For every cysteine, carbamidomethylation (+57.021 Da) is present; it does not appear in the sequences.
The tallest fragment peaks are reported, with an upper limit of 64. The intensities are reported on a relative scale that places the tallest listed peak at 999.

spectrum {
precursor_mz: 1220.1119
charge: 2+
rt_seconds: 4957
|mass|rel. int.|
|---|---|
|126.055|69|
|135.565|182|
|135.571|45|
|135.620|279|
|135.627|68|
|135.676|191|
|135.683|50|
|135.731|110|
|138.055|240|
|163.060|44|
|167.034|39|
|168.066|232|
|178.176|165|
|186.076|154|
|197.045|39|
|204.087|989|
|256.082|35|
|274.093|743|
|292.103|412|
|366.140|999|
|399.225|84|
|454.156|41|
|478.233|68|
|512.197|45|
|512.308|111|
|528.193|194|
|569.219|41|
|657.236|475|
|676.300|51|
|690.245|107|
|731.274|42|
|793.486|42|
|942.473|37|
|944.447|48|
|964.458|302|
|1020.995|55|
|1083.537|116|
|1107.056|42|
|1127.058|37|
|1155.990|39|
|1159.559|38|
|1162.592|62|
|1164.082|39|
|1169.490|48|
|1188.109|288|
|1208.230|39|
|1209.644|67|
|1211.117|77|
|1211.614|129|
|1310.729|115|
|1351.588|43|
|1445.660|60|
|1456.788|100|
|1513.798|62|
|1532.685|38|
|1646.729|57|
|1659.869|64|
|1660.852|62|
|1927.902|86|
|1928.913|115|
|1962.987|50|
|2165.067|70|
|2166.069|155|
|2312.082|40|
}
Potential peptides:
1. DIGLIPAINSPGHM[Oxidation]DAMLVAMEK (45%)
2. DIGLIPAINSPGHMDAM[Oxidation]LVAMEK (40%)
Measured neutral mass: 2438.209 Da
Marked peaks for the leading candidate:
m/z 399.225: b4
m/z 478.233: y4
m/z 512.308: b5
m/z 793.486: b8
m/z 964.458: y18 2+
m/z 1020.995: y19 2+
m/z 1162.592: y22 2+
m/z 1188.109: precursor-CH4SO 2+
m/z 1211.117: precursor-H2O 2+
m/z 1211.614: precursor-H2O 2+ M+1
m/z 1445.660: y13
m/z 1532.685: y14
m/z 1646.729: y15
m/z 1927.902: y18
m/z 1928.913: y18 M+1

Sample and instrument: Protein cleavage by trypsin. For these measurements the instrument was Orbitrap Fusion Lumos and fragmentation was done by HCD.